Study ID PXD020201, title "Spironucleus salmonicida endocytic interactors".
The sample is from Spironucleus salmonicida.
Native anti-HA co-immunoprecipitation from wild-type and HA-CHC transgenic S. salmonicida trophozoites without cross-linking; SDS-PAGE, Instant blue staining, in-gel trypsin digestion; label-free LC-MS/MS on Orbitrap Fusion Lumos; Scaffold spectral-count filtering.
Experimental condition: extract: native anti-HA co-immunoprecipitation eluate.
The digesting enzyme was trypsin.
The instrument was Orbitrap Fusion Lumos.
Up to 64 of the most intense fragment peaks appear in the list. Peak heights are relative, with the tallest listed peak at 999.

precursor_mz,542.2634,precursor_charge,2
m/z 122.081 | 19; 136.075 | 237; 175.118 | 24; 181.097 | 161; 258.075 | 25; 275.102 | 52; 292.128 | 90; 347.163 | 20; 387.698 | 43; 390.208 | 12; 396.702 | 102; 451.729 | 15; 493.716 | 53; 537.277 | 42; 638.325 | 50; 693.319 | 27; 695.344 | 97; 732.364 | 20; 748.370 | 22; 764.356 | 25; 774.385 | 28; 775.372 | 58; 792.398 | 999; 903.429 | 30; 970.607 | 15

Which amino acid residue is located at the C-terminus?
R = arginine.

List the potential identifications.
YQPGTFTNR (almost certain, 99%)

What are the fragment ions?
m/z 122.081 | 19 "n/a"; 136.075 | 237 "immonium Y"; 175.118 | 24 "y1"; 181.097 | 161 "n/a"; 258.075 | 25 "n/a"; 275.102 | 52 "b2-NH3"; 292.128 | 90 "b2"; 347.163 | 20 "n/a"; 387.698 | 43 "y7-H2O^2+"; 390.208 | 12 "y3"; 396.702 | 102 "y7^2+"; 451.729 | 15 "y8-H2O^2+"; 493.716 | 53 "n/a"; 537.277 | 42 "y4"; 638.325 | 50 "y5"; 693.319 | 27 "n/a"; 695.344 | 97 "y6"; 732.364 | 20 "n/a"; 748.370 | 22 "n/a"; 764.356 | 25 "n/a"; 774.385 | 28 "y7-H2O"; 775.372 | 58 "y7-NH3"; 792.398 | 999 "y7"; 903.429 | 30 "y8-NH3"; 970.607 | 15 "n/a"